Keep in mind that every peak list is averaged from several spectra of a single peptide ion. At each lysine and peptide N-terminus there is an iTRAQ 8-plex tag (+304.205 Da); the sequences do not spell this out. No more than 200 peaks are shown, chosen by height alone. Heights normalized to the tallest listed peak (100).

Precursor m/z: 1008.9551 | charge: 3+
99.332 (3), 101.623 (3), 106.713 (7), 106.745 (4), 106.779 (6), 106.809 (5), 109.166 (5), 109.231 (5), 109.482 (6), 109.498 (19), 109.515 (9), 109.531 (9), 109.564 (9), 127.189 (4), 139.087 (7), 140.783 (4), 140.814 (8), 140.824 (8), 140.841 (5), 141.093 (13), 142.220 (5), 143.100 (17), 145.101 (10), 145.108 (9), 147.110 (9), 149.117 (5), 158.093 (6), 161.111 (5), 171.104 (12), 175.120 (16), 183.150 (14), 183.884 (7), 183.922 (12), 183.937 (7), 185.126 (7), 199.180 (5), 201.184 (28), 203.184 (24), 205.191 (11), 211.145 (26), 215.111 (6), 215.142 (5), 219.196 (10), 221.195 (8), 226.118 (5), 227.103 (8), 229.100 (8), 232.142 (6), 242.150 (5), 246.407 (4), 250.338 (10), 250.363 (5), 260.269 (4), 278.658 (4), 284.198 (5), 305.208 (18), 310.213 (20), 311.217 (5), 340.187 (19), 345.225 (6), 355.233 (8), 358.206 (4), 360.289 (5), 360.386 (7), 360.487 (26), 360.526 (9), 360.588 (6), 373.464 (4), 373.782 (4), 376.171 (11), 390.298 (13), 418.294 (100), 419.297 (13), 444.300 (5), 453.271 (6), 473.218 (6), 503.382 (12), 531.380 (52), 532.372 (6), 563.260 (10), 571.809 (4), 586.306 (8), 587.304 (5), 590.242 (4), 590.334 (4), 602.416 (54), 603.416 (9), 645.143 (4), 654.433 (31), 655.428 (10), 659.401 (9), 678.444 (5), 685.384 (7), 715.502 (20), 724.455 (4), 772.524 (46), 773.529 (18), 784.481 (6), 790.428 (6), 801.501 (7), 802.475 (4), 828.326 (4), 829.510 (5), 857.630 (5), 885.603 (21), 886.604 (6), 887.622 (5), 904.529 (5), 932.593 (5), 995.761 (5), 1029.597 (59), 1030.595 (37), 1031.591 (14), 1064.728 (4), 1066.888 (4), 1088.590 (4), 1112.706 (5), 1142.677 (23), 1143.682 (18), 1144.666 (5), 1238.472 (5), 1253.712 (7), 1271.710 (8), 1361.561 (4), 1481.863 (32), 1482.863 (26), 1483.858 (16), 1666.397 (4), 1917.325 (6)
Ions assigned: 158.093 (y1-NH3), 175.120 (y1), 183.150 (internal-LP-CO), 185.126 (internal-IA), 211.145 (internal-LP), 215.111 (y2-NH3), 227.103 (internal-PE), 229.100 (internal-PM), 232.142 (y2), 242.150 (internal-ALG), 284.198 (internal-LGL), 305.208 (whole tag), 310.213 (internal-PLV), 311.217 (internal-PLV isotope), 340.187 (internal-LPE), 345.225 (y3), 355.233 (internal-IALG), 376.171 (internal-PMF), 390.298 (a1), 418.294 (b1), 419.297 (b1 isotope), 444.300 (y4), 453.271 (internal-PLEL), 473.218 (internal-PMFP), 503.382 (a2), 531.380 (b2), 586.306 (internal-PMFPL), 587.304 (internal-PMFPL isotope), 602.416 (b3), 603.416 (b3 isotope), 654.433 (y6), 655.428 (y6 isotope), 659.401 (internal-PEK), 685.384 (internal-PMFPLV), 715.502 (b4), 772.524 (b5), 773.529 (b5 isotope), 784.481 (y7-NH3), 801.501 (y7), 885.603 (b6), 886.604 (b6 isotope), 887.622 (b6 2nd isotope), 1029.597 (y9), 1030.595 (y9 isotope), 1031.591 (y9 2nd isotope), 1112.706 (b15^2+), 1142.677 (y10), 1143.682 (y10 isotope), 1144.666 (y10 2nd isotope), 1253.712 (y11-H2O), 1271.710 (y11), 1481.863 (y13), 1482.863 (y13 isotope), 1483.858 (y13 2nd isotope)
Peptide: LIALGLPEKPLELPMFPLVLGR
Estimated confidence: 0.99
Other contenders: none
Protein: Probable cinnamyl alcohol dehydrogenase 9 (CAD9, P42734)

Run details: Material from Arabidopsis thaliana was analysed. Tandem mass spectra were obtained by HCD.